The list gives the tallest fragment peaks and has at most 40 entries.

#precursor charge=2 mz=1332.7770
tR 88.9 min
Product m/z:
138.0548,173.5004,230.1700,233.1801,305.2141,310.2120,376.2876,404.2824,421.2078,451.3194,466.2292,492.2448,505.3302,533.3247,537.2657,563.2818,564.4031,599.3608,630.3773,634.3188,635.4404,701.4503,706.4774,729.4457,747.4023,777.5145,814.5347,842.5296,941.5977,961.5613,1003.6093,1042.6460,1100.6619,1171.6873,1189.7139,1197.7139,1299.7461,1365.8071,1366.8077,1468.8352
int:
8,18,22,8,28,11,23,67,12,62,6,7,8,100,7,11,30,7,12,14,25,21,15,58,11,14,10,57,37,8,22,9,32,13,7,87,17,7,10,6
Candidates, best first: {"(tmtpro)-VEPVLVTEQPAPPPEAAALK(tmtpro)": "99%"}
PTMs: a TMTpro tag on the N-terminus and a TMTpro tag on K20 | Elemental formula: C110[13C]14H204N24[15N]4O35 | Theoretical neutral mass: 2663.5395 Da | Mass error: -0.0 ppm | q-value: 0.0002 | Taxon: Rattus norvegicus
Peak assignments:
ion	m/z
y1	451.3194
y2	564.4031
y3	635.4404
y4	706.4774
y5	777.5145
y7	1003.6093
y8	1100.6619
y9	1197.7139
y11	1365.8071
b1	404.2824
b2	533.3247
b3	630.3773
b4	729.4457
b5	842.5296
b6	941.5977
b7	1042.6460
b8	1171.6873
b9	1299.7461
a1	376.2876
a2	505.3302
a4	701.4503
a5	814.5347
internal-PVL	310.2120
internal-PPPE	421.2078
internal-PPEAA	466.2292
internal-PPPEA	492.2448
internal-PPEAAA	537.2657
internal-PPPEAA	563.2818
cleaved tag	305.2141
y11 M+1	1366.8077

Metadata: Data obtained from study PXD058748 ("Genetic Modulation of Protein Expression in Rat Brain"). The sample material stems from Rattus norvegicus. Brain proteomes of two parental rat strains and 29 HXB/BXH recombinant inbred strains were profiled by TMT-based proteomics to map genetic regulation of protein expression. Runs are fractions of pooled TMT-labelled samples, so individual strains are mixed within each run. The sample: material: whole brain. Digestion protease: trypsin. The spectra come from Orbitrap Fusion, and fragmentation was by HCD.